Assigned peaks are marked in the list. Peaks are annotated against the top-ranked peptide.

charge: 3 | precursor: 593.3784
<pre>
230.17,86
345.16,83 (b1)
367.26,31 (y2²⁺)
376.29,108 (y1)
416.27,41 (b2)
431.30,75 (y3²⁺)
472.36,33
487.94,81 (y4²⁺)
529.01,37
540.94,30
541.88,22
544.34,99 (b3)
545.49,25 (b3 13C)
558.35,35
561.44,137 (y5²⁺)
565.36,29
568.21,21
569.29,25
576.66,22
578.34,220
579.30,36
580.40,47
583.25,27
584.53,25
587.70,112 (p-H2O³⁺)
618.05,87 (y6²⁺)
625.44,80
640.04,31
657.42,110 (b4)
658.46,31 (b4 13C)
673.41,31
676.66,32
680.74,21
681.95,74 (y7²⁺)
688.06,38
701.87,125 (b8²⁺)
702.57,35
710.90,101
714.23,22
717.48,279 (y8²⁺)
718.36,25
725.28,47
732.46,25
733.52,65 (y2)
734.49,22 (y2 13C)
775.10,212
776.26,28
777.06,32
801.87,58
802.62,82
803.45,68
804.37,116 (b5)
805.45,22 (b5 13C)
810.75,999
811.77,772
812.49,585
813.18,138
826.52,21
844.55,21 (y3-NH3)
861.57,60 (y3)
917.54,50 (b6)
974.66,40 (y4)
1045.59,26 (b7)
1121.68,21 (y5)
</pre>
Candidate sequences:
1) (tmt)-DAQLFIQK(tmt)K(tmt) (high, 99%)
Monoisotopic mass: 1777.1070 Da; Precursor error: +3.6 ppm; Explained intensity: 32%; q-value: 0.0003; Order not fixed by the main ion series: none

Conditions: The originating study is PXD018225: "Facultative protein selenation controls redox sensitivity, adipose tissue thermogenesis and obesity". Origin (species): Mus musculus. Digestion: trypsin. How were the spectra acquired? On LTQ Orbitrap Velos, using CID. Fragment tolerance: 0.5 m/z.